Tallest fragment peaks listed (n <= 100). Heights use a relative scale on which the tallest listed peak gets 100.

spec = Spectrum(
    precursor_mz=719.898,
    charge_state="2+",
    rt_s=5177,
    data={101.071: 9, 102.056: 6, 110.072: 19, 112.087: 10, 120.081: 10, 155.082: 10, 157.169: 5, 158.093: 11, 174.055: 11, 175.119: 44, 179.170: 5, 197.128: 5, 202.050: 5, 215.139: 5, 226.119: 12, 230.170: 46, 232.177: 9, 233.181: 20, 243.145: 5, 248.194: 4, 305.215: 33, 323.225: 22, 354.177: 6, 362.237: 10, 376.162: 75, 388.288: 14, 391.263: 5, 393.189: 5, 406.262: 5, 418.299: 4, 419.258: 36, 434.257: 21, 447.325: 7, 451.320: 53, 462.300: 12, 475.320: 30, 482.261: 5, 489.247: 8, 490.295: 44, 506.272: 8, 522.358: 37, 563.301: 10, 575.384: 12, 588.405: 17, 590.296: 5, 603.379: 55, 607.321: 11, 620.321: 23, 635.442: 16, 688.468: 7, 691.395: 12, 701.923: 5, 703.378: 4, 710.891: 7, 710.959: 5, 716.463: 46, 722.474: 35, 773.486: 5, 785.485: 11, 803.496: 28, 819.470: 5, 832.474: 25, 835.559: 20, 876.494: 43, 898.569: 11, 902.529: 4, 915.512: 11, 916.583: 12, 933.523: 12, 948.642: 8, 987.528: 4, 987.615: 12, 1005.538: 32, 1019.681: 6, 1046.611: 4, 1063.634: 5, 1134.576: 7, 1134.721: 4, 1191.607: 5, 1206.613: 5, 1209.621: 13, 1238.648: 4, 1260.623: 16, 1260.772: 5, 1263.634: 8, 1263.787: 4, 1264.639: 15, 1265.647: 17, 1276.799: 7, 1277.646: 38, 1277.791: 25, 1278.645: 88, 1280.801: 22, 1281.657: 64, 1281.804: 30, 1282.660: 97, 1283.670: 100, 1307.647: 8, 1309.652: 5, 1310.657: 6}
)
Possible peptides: {"[TMTpro]-EEGVLTLW[Dioxidation]R": 0.90}
Calculated monoisotopic mass: 1437.7788 Da | Share of listed intensity explained: 23% | Backbone bonds with an ion: 7 of 8 | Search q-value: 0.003 | From protein: Mitochondrial 2-oxoglutarate/malate carrier protein (SLC25A11, Q02978) | Protein's organism: Homo sapiens
Matched peaks: 376.16 [y2-17] | 175.12 [y1] | 876.49 [y7] | 305.22 [intact tag] | 1005.54 [y8] | 832.47 [b5] | 620.32 [b3] | 434.26 [b1] | 933.52 [b6] | 915.51 [b6-18] | 607.32 [y4] | 158.09 [y1-17] | 112.09 [immonium R-17] | 563.30 [b2] | 489.25 [y3-17] | 506.27 [y3] | 710.89 [precursor-18(2+)] | 102.06 [immonium E] | 590.30 [y4-17] | 406.26 [a1] | 393.19 [y2] | 819.47 [y6] | 703.38 [y5-17] | 987.53 [y8-18] | 1046.61 [b7]

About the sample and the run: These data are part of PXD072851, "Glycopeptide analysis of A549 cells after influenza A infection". Sample conditions: organism: Homo sapiens; influenza A virus; strain: A549; material: cells; fraction: F14. Digestion was done with trypsin. The technique used to fragment the peptides was HCD.